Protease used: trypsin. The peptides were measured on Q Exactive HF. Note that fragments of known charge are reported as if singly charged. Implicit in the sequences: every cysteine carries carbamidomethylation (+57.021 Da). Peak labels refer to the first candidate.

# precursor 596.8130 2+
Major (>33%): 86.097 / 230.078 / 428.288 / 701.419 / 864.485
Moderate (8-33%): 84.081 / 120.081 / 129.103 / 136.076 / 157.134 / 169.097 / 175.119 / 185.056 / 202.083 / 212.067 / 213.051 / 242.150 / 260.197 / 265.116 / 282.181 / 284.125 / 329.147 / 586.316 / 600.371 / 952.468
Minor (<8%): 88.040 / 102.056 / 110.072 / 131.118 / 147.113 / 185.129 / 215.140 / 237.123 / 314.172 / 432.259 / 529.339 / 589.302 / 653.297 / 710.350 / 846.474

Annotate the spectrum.
147.113 y1 +K; 260.197 y2 +L; 428.288 y4 +PA; 529.339 y5 +T; 600.371 y6 +A; 701.419 y7 +T; 864.485 y8 +Y; 230.078 b2 +DN; 329.147 b3 +V; 129.103 y1-H2O; 846.474 y8-H2O; 212.067 b2-H2O; 213.051 b2-NH3; 88.040 a1; 202.083 a2; 157.134 internal-AL-CO; 169.097 internal-PA; 185.129 internal-AL; 237.123 internal-YT-CO; 265.116 internal-YT; 282.181 internal-PAL; 84.081 imm(K-NH3); 86.097 imm(L/I); 136.076 imm(Y)

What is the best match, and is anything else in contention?
DNVYTATPALK (99%)